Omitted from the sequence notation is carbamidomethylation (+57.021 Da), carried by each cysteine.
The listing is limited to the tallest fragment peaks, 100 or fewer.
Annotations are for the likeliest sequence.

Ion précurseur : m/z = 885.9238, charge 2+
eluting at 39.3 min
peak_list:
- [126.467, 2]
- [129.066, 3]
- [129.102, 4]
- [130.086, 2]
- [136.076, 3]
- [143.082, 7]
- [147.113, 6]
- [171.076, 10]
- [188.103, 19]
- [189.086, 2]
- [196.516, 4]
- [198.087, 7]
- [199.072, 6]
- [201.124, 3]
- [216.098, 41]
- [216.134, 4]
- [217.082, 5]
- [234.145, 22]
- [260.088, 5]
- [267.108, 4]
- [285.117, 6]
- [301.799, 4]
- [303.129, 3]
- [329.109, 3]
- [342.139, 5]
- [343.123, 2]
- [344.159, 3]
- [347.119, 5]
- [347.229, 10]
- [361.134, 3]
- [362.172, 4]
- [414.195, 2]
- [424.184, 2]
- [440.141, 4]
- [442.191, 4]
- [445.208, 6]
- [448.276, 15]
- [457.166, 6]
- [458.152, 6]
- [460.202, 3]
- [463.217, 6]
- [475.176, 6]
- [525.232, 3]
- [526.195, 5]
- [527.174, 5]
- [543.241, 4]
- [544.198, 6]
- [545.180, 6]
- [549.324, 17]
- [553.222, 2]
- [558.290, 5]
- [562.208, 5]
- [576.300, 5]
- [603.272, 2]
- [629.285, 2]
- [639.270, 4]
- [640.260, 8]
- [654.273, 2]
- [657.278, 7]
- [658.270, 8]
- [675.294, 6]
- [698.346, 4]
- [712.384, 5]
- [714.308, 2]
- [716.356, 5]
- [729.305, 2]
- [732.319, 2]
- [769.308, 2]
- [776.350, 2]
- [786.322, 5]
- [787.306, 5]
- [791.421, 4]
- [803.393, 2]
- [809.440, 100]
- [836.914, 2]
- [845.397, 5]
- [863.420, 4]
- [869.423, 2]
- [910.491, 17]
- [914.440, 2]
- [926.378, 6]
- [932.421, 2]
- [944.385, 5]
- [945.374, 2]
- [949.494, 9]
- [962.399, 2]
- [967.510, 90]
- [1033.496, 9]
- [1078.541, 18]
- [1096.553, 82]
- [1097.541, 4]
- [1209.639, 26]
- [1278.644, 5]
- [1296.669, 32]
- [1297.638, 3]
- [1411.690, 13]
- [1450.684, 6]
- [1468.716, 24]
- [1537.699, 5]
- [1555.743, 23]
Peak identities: y(1) = 147.11; y(2) = 234.15; y(3) = 347.23; y(4) = 448.28; y(5) = 549.32; y(6) = 712.38; y(7) = 809.44; y(8) = 910.49; y(9) = 967.51; y(10) = 1096.55; y(11) = 1209.64; y(12) = 1296.67; y(13) = 1411.69; y(14) = 1468.72; y(15) = 1555.74; b(2) = 216.10; b(3) = 303.13; b(5) = 475.18; b(6) = 562.21; b(7) = 675.29; b(10) = 962.40; b(15) = 1537.70; y(1)-H2O = 129.10; y(1)-NH3 = 130.09; y(2)-H2O = 216.13; y(7)-H2O = 791.42; y(9)-H2O = 949.49; y(10)-H2O = 1078.54; y(12)-H2O = 1278.64; b(2)-H2O = 198.09; b(2)-NH3 = 199.07; b(3)-H2O = 285.12; b(4)-H2O = 342.14; b(4)-NH3 = 343.12; b(5)-H2O = 457.17; b(5)-NH3 = 458.15; b(6)-H2O = 544.20; b(6)-NH3 = 545.18; b(7)-H2O = 657.28; b(7)-NH3 = 658.27; b(8)-H2O = 786.32; b(8)-NH3 = 787.31; b(10)-H2O = 944.39; b(10)-NH3 = 945.37; a(2) = 188.10; TS-H2O internal = 171.08; TS internal = 189.09; SL internal = 201.12; SGD internal = 260.09; TPY-H2O internal = 344.16; SGDS internal = 347.12; TSGD internal = 361.13; TPY internal = 362.17; TPYT internal = 463.22; PYTTI internal = 576.30; Imm-Y = 136.08
Peptide matches:
#1 NTSGDSLEGTPYTTISK (99%)
Monoisotopic mass: 1769.8319 Da; Mass error: +0.6 ppm; Bond coverage: 15 of 16; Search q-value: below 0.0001; From protein: UBA domain-containing protein (SMACR_07551, A0A8S8ZZB0); Organism: Sordaria macrospora; Measured neutral mass: 1769.833 Da; Order taken from the database: N1-T2

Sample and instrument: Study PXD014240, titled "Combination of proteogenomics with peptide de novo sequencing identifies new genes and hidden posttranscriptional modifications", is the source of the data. This sample is of Sordaria macrospora origin. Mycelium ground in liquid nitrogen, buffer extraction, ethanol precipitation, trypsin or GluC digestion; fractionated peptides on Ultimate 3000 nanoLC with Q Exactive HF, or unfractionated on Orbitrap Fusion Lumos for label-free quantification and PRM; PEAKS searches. Conditions of this sample: strain: R19027 (wild type); genotype: wild type; genome: PRJNA391581; material: mycelium; time: 7 days; medium: BMM liquid medium; method: trypsin digestion, pH 8. Protein cleavage by trypsin.